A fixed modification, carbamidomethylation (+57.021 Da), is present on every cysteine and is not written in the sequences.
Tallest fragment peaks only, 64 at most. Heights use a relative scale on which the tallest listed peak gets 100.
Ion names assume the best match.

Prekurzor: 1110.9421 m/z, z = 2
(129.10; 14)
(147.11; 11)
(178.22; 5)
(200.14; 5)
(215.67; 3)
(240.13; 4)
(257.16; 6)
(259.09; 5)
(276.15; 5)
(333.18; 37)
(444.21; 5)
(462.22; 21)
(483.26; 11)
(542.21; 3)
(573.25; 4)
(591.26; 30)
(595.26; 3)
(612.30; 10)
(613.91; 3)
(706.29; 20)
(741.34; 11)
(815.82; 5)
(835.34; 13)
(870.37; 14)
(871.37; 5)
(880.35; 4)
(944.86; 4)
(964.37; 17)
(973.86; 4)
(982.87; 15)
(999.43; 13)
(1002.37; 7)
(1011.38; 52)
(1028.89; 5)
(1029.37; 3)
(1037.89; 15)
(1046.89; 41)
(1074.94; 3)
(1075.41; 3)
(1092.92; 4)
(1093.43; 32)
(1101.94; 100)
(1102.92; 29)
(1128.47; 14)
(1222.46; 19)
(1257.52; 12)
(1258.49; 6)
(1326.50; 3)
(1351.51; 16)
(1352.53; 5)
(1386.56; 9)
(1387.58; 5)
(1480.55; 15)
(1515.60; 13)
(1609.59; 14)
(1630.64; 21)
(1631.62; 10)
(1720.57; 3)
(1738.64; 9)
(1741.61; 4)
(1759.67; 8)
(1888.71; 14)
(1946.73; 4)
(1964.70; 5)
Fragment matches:
- y1 +K, 147.11
- y2 +E, 276.15
- y3 +G, 333.18
- y4 +E, 462.22
- y5 +E, 591.26
- y6 +D, 706.29
- y7 +E, 835.34
- y8 +E, 964.37
- y9 +E, 1093.43
- y10 +E, 1222.46
- y11 +E, 1351.51
- y12 +E, 1480.55
- y13 +E, 1609.59
- y14 +E, 1738.64
- y16 +PE, 1964.70
- y16++, 982.87
- y17++ +G, 1011.38
- y18++ +A, 1046.89
- b2 +KA, 200.14
- b3 +G, 257.16
- b5 +PE, 483.26
- b6 +E, 612.30
- b7 +E, 741.34
- b8 +E, 870.37
- b9 +E, 999.43
- b10 +E, 1128.47
- b11 +E, 1257.52
- b12 +E, 1386.56
- b13 +E, 1515.60
- b14 +D, 1630.64
- b14++, 815.82
- b15 +E, 1759.67
- b15++, 880.35
- b16 +E, 1888.71
- b16++, 944.86
- b18++ +GE, 1037.89
- y1-H2O, 129.10
- y4-H2O, 444.21
- y5-H2O, 573.25
- y9-H2O, 1075.41
- y16-H2O, 1946.73
- y16-H2O++, 973.86
- y17-H2O++, 1002.37
- b3-NH3, 240.13
- b18-H2O++, 1028.89
- b18-NH3++, 1029.37
- precursor-H2O++, 1101.94
Rank 1: KAGPEEEEEEEEEDEEGEK
Est. probability: 99%
Other contenders: none close
Chemical formula: C88H133N21O46 | Measured neutral mass: 2219.870 Da | Order not shown by the fragments: P4-E5

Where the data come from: How were the ions fragmented? By HCD. Source: synthetic peptides.